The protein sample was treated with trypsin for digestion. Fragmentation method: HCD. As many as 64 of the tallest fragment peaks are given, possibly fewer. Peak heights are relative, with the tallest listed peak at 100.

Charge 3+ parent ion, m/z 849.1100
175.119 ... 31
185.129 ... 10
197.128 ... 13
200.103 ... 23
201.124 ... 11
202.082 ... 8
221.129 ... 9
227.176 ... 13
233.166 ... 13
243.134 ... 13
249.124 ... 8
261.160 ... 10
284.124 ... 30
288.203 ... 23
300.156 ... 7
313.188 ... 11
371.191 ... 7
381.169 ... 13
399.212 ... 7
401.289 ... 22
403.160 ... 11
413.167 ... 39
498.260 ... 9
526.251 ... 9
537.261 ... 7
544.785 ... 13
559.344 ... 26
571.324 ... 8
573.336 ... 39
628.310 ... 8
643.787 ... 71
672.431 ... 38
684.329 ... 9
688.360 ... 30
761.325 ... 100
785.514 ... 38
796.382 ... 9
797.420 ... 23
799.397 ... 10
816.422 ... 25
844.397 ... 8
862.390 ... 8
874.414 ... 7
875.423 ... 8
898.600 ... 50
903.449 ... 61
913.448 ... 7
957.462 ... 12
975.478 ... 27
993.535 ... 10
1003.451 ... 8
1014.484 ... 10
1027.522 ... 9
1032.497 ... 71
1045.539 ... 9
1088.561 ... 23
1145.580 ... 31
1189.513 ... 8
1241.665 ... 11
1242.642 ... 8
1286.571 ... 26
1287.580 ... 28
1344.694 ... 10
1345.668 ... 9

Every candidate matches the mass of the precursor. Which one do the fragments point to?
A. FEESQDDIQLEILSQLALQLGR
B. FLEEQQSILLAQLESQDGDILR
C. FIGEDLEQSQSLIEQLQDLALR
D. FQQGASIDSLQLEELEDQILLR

B fits best.

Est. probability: 99%
Peaks accounted for: 175.119 y1; 233.166 a2; 261.160 b2; 288.203 y2; 313.188 internal LAQ; 371.191 internal QLE; 401.289 y3; 573.336 y5; 688.360 y6; 799.397 y7-NH3; 816.422 y7; 862.390 b7; 903.449 y8; 957.462 b8-H2O; 975.478 b8; 1014.484 y9-H2O; 1032.497 y9; 1088.561 b9; 1145.580 y10